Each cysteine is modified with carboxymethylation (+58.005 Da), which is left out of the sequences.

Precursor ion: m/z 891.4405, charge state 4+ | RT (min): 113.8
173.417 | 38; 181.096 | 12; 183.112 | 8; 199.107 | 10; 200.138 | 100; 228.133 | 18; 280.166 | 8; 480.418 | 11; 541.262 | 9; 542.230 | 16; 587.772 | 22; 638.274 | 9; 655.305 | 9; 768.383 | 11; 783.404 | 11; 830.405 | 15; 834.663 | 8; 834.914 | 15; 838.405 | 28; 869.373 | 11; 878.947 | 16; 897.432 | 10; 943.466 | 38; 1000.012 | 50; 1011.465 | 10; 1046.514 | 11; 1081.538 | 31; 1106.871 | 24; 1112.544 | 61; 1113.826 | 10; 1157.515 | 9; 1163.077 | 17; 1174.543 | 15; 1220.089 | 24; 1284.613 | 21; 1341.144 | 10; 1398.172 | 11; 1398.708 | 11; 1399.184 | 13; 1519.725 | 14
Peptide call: NIPTVNENLENYYLEVNQLEKFDIKSFCK (0.95)
Error: -0.2 ppm; Explained intensity: 66%; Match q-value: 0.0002; Source protein: Lumican (LUM, P51884); Taxon: Homo sapiens; Observed mass: 3561.733 Da
Fragment matches: 181.10 int PT-H2O; 199.11 int PT; 200.14 a2; 228.13 b2; 541.26 int PTVNE; 542.23 y4; 655.31 int PTVNEN; 768.38 b7; 783.40 y6; 878.95 y14^2+; 943.47 y15^2+; 1000.01 y16^2+; 1046.51 y25^3+; 1081.54 y17^2+; 1112.54 y27^3+; 1163.08 y18^2+; 1220.09 y19^2+; 1284.61 y20^2+; 1341.14 y21^2+; 1398.17 y22^2+; 1398.71 y11-NH3; 1519.73 y24^2+

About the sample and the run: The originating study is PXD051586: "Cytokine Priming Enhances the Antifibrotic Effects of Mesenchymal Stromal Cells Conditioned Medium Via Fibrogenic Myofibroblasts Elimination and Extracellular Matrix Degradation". Species of origin: Homo sapiens. Experimental condition: strain: adipose-derived mesenchymal stromal cells; material: conditioned medium; treatment: none (resting); extract: proteins retained on 3 kDa filter. Proteins were subjected to digestion with trypsin. Tandem mass spectra were obtained on Orbitrap Fusion.